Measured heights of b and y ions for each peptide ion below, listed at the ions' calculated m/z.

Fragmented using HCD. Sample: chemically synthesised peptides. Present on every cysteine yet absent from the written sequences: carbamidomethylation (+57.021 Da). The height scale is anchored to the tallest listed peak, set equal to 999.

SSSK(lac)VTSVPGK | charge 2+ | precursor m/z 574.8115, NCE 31
147.11	133	y1
175.07	79	b2
204.13	94	y2
262.10	4	b3
301.19	999	y3
344.21	5	y7²⁺
375.19	39	b7²⁺
400.26	56	y4
444.26	18	y8²⁺
462.22	89	b4
473.25	7	b9²⁺
487.29	69	y5
487.78	4	y9²⁺
531.30	182	y10²⁺
561.29	32	b5
588.34	221	y6
662.34	16	b6
687.40	216	y7
749.37	7	b7
848.44	280	b8
887.52	20	y8
974.55	18	y9

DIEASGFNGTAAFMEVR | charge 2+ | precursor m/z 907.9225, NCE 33
175.12	562	y1
229.12	999	b2
274.19	404	y2
358.16	550	b3
403.23	175	y3
429.20	209	b4
516.23	69	b5
534.27	192	y4
681.34	281	y5
752.38	417	y6
823.41	407	y7
924.46	194	y8
981.48	827	y9
1095.53	994	y10
1242.59	434	y11
1299.61	759	y12
1386.65	908	y13
1457.68	377	y14
1586.73	84	y15

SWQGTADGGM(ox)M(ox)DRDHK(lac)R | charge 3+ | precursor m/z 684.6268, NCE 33
175.12	198	y1
274.12	998	b2
375.24	33	y2
392.21	119	y5²⁺
402.18	125	b3
449.73	35	y6²⁺
512.29	550	y3
523.25	35	y7²⁺
560.25	30	b5
625.27	50	y9²⁺
653.78	757	y10²⁺
711.30	256	y11²⁺
746.82	288	y12²⁺
783.42	121	y5
797.34	198	y13²⁺
825.85	999	y14²⁺
889.88	369	y15²⁺

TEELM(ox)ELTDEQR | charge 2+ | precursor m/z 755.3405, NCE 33
175.12	506	y1
231.10	58	b2
432.22	304	y3
761.38	389	y6
1078.46	999	b9
1207.50	754	b10

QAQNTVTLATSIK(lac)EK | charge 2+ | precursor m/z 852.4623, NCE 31
147.11	902	y1
200.10	258	b2
276.16	442	y2
328.16	616	b3
442.20	192	b4
476.27	524	y3
531.81	10	y9²⁺
543.25	449	b5
581.34	7	y10²⁺
589.36	93	y4
642.32	147	b6
676.39	180	y5
777.44	348	y6
779.41	87	b14²⁺
848.47	576	y7
927.49	56	b9
961.56	139	y8
1062.60	999	y9
1115.57	92	b11
1161.67	227	y10
1262.72	119	y11
1376.76	70	y12
1504.82	34	y13

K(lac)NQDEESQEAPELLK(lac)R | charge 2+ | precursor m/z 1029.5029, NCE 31
175.12	510	y1
315.17	245	b2
375.24	191	y2
443.22	206	b3
488.32	196	y3
558.25	115	b4
601.40	180	y4
687.29	64	b5
730.45	35	y5
816.34	101	b6
827.50	999	y6
872.42	12	y14²⁺
898.54	499	y7
929.44	5	y15²⁺
1027.58	255	y8
1031.43	33	b8
1155.64	151	y9
1160.47	55	b9
1231.51	80	b10
1242.67	230	y10
1371.71	104	y11
1457.60	4	b12
1500.75	84	y12
1615.78	117	y13
1683.77	6	b14
1743.84	44	y14
1857.88	13	y15

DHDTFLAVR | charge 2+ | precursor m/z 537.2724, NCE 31
175.12	449	y1
253.09	999	b2
274.19	58	y2
345.22	89	y3
365.16	9	b6²⁺
368.12	172	b3
411.23	7	y7²⁺
458.31	110	y4
469.17	36	b4
479.76	268	y8²⁺
605.38	189	y5
616.24	8	b5
706.42	380	y6
729.32	46	b6
800.36	38	b7
821.45	721	y7

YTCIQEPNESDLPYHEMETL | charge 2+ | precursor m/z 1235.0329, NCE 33
132.10	25	y1
233.15	66	y2
265.12	213	b2
425.15	827	b3
538.23	219	b4
666.29	78	b5
759.33	420	y6
795.33	143	b6
1019.45	999	y8
1054.44	90	b17²⁺
1132.53	355	y9
1247.56	74	y10
1334.59	183	y11
1463.64	59	y12
1577.68	77	y13
1674.73	974	y14
1803.77	90	y15
1931.83	46	y16

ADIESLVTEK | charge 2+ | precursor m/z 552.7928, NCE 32
147.11	388	y1
187.07	417	b2
276.16	143	y2
295.18	28	y5²⁺
300.16	202	b3
377.20	614	y3
459.76	30	y8²⁺
476.27	233	y4
516.23	37	b5
517.27	57	y9²⁺
589.36	123	y5
676.39	866	y6
728.38	28	b7
805.43	999	y7
918.51	295	y8
1033.54	54	y9